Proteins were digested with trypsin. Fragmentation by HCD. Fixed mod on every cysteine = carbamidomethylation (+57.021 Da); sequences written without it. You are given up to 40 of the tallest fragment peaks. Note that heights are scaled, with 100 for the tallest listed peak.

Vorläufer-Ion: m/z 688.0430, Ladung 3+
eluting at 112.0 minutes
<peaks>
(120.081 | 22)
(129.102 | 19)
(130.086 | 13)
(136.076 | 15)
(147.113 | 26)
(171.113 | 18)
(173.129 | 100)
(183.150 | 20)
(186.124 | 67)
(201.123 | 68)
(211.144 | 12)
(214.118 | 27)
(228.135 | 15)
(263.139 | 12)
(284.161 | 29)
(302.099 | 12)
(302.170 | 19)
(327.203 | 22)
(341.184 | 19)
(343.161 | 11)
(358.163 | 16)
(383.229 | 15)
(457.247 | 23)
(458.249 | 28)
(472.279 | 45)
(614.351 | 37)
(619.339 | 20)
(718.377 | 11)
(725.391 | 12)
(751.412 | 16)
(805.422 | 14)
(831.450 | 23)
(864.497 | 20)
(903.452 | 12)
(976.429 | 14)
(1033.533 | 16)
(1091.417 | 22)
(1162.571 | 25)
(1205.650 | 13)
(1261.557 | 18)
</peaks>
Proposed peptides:
* SITVLEDVNNILHPAVAEK (confidence 0.90)
PTMs: none; Matched intensity: 57%; Cleavages seen: 8 of 18; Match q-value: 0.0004; Neutral mass: 2061.107 Da
Peak labels: {"173.13": "a2", "201.12": "b2", "186.12": "VN-CO internal", "614.35": "y6", "284.16": "b3-H2O", "214.12": "VN internal", "147.11": "y1", "831.45": "y15 2+", "864.50": "y8", "302.17": "b3", "129.10": "y1-H2O", "171.11": "AV internal", "358.16": "LED internal", "751.41": "y7", "228.14": "NI internal", "383.23": "b4-H2O", "130.09": "y1-NH3", "1205.65": "y11"}